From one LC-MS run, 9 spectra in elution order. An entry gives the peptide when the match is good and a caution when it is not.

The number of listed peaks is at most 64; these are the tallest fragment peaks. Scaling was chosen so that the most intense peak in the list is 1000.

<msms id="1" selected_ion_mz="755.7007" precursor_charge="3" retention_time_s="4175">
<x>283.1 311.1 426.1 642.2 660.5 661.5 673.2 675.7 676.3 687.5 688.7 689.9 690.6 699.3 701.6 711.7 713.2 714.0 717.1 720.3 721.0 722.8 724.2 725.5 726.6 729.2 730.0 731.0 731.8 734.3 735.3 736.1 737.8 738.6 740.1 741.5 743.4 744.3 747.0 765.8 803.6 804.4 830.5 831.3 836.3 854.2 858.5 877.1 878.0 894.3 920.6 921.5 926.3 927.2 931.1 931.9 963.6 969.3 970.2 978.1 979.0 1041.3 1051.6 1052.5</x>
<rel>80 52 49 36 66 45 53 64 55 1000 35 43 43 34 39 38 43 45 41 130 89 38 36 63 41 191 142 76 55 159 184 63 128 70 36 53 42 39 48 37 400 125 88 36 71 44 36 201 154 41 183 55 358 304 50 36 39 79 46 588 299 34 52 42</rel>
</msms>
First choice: YFDSFGDLSSASAIMGNAK[+57.0215]VK 15% / YFDSFGDLSSASAIM[+57.0215]GNAKVK 10% / YFDSFGD[+57.0215]LSSASAIMGNAKVK 5% / none of these 70%
Interpreted peaks for the leading candidate: a2 at 283.1 | b2 at 311.1 | b3 at 426.1 | b6-H2O at 699.3 | y16(2+) at 803.6 | y17(2+) at 877.1 | y18(2+) at 920.6 | y19(2+) at 978.1

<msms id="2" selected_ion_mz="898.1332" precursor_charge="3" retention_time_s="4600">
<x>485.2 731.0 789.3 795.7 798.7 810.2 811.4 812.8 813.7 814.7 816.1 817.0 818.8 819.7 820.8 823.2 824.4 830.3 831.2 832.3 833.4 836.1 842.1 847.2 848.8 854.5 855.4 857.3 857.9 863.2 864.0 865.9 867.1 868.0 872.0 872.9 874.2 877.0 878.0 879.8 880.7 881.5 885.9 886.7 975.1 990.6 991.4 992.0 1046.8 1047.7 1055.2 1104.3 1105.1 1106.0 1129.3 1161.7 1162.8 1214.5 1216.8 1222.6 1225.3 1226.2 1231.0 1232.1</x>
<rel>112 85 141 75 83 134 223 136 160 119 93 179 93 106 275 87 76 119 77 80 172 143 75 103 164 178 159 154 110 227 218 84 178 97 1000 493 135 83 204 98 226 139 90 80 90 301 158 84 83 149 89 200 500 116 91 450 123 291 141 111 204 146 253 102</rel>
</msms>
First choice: NEQLDLPYEYLK[+57.0215]PSRIENSITI 20% / NEQLDLPYEYLKPSRIE[+57.0215]NSITI 5% / NEQLDLPYE[+57.0215]YLKPSRIENSITI 5% / none of these 70%
Interpreted peaks for the leading candidate: b4 at 485.2 | y7 at 789.3 | y13(2+) at 795.7 | y16(2+) at 990.6 | y20(2+) at 1225.3

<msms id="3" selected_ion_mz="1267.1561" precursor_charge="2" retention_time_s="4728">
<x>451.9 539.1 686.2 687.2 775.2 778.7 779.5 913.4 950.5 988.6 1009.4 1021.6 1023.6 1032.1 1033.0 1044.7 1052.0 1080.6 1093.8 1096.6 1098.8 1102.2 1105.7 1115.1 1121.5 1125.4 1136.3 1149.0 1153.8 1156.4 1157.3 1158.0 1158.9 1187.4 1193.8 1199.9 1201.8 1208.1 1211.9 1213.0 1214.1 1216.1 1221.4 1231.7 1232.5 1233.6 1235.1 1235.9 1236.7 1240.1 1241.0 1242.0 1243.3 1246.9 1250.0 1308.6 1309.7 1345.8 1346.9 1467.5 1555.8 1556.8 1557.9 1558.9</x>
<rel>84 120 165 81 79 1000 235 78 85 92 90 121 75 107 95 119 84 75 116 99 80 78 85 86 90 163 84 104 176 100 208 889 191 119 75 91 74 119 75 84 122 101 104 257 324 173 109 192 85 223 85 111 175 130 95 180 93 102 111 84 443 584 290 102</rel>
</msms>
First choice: FIQAWQSLPDFGISYVMVRFK picked at isotope +1 15% / FIQAWQ[+0.9840]SLPDFGISYVMVRFK 10% / FIQ[+0.9840]AWQSLPDFGISYVMVRFK 10% / none of these 65%
Interpreted peaks for the leading candidate: y10 at 1199.9 | y11 at 1346.9

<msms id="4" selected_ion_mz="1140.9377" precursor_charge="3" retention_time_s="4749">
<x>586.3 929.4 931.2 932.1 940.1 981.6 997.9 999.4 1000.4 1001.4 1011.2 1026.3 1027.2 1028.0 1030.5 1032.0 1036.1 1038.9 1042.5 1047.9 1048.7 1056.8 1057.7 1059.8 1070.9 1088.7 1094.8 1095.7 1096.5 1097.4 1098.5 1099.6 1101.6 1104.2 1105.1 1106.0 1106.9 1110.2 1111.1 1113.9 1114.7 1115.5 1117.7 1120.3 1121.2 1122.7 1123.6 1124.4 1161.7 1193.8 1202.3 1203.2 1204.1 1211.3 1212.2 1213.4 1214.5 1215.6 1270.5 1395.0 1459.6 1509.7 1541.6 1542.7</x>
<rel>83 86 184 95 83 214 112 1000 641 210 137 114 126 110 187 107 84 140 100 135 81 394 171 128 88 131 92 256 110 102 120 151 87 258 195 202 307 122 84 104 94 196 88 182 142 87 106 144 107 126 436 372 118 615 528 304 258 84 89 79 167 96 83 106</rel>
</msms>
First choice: ANIGPHLTQVSVIQYGSINTIDVPWNVVQEK picked at isotope +1 80% / none of these 20%
Interpreted peaks: b18-H2O(2+) at 931.2 | b18(2+) at 940.1 | y17(2+) at 981.6 | y8 at 999.4 | y8+i at 1000.4 | b20(2+) at 1047.9 | y9 at 1098.5 | b11-NH3 at 1101.6 | b21(2+) at 1104.2 | b22(2+) at 1161.7 | b23-H2O(2+) at 1202.3 | b23(2+) at 1211.3 | b27(2+) at 1459.6 | y13 at 1541.6

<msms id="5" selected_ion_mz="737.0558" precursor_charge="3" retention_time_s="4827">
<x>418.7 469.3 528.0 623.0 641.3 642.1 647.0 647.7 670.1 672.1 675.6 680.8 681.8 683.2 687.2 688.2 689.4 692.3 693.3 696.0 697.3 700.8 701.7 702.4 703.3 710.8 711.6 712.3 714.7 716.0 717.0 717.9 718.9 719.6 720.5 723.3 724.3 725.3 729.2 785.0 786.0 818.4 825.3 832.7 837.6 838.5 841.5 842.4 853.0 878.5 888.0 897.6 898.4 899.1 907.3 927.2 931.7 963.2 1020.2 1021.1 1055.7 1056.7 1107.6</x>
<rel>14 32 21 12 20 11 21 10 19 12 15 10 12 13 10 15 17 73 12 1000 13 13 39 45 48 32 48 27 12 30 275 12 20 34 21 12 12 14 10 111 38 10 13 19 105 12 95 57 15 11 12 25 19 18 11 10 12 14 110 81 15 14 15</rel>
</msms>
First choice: VADELLFEELLTPEGAH[+57.0215]IR 55% / VADELLFEELLTPE[+57.0215]GAHIR 15% / none of these 30%
Interpreted peaks for the leading candidate: b6 at 641.3 | b6+i at 642.1 | y11(2+) at 647.0 | y12-H2O(2+) at 702.4 | y12(2+) at 711.6 | y13(2+) at 785.0 | y14(2+) at 841.5 | y17(2+) at 1020.2

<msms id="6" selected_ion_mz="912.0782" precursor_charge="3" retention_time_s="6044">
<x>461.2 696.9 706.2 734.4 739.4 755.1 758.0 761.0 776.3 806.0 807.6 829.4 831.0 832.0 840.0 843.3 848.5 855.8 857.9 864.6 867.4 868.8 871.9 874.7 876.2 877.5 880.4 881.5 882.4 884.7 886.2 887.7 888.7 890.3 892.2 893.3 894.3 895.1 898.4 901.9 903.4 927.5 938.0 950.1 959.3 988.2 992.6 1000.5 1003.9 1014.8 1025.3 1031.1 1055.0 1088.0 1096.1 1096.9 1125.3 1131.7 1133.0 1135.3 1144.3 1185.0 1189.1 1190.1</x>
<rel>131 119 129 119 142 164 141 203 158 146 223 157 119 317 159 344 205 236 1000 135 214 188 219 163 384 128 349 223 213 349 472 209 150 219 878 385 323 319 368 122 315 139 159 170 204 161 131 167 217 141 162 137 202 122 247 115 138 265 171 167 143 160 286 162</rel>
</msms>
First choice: unidentified

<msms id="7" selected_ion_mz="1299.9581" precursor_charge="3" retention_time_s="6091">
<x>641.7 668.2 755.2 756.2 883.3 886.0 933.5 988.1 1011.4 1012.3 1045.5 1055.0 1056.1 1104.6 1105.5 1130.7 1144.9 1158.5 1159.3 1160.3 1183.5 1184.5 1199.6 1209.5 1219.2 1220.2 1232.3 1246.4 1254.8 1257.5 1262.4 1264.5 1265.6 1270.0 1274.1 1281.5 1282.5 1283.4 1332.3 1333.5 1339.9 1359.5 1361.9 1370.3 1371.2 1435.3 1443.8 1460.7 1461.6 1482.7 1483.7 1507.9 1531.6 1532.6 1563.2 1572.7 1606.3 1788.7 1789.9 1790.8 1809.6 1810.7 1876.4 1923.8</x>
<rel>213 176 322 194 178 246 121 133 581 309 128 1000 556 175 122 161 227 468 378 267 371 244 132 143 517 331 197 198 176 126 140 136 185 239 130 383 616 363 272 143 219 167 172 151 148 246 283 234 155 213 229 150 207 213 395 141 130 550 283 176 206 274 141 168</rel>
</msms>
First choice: DLDKANYLSQALQAGTVWINC[+57.0215]YDVFGAQSPFGGYK picked at isotope +1 90%
Mods: carbamidomethylation on C21
Explained intensity: 56%
Residues the ladder does not order: D1-L8, S9-A11, G15-T16, N20-D23, G26-A27, P30-K35
Interpreted peaks: y6 at 668.2 | y7 at 755.2 | y7+i at 756.2 | y8 at 883.3 | b17-H2O(2+) at 886.0 | b8 at 933.5 | b18(2+) at 988.1 | y10 at 1011.4 | y10+i at 1012.3 | y18(2+) at 1055.0 | y19(2+) at 1104.6 | y11 at 1158.5 | y11+i at 1159.3 | y21(2+) at 1183.5 | y22(2+) at 1219.2 | y12 at 1257.5 | y23-H2O(2+) at 1274.1 | b12 at 1332.3 | b12+i at 1333.5 | y24(2+) at 1339.9 | b24(2+) at 1370.3 | b25(2+) at 1443.8 | b13 at 1460.7 | b13+i at 1461.6 | y27(2+) at 1482.7 | b27(2+) at 1507.9 | b14 at 1531.6 | b14+i at 1532.6 | b29-H2O(2+) at 1606.3 | b17 at 1788.7 | b17+i at 1789.9 | y16 at 1809.6 | y16+i at 1810.7

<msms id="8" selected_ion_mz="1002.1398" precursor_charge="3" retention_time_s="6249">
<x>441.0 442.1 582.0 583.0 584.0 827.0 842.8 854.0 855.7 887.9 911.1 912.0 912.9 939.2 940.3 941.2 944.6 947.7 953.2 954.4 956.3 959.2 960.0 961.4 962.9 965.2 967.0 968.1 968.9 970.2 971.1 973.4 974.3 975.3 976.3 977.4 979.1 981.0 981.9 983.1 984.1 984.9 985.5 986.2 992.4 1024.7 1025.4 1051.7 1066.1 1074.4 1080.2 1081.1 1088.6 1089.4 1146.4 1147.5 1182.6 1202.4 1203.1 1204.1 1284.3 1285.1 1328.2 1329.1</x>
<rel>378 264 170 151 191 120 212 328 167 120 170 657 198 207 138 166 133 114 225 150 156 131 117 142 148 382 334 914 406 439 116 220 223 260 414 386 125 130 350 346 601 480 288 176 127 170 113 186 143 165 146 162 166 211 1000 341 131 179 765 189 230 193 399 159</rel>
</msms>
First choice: YGESYLDQILN[+0.9840]GMDEELGSLEELEKK picked at isotope +1 90%
Mods: deamidation on N11
Explained intensity: 20%
Residues the ladder does not order: G2-S4, G12-K26
Interpreted peaks: y15(2+) at 854.0 | y25(3+) at 947.7 | b8 at 956.3 | y17(2+) at 968.1 | y18(2+) at 1024.7 | y19(2+) at 1088.6 | y20(2+) at 1146.4 | b10 at 1182.6 | y21(2+) at 1202.4 | y22(2+) at 1284.3

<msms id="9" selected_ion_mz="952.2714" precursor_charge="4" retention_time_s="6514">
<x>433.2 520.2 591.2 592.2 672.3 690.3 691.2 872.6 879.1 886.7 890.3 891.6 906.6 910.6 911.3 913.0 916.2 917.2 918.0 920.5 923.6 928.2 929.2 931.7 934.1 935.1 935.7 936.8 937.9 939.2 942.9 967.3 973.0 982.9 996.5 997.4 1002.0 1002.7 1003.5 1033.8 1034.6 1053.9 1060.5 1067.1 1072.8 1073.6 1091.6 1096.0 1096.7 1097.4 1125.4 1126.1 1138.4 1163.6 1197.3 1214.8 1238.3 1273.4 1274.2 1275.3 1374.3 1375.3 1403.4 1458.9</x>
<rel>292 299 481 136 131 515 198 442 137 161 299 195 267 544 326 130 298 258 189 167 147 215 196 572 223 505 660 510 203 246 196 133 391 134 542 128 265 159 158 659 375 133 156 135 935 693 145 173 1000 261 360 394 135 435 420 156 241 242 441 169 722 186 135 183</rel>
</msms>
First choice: not identified

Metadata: The protease here was trypsin. The data were collected using CID fragmentation. Fragment tolerance: 0.5 m/z.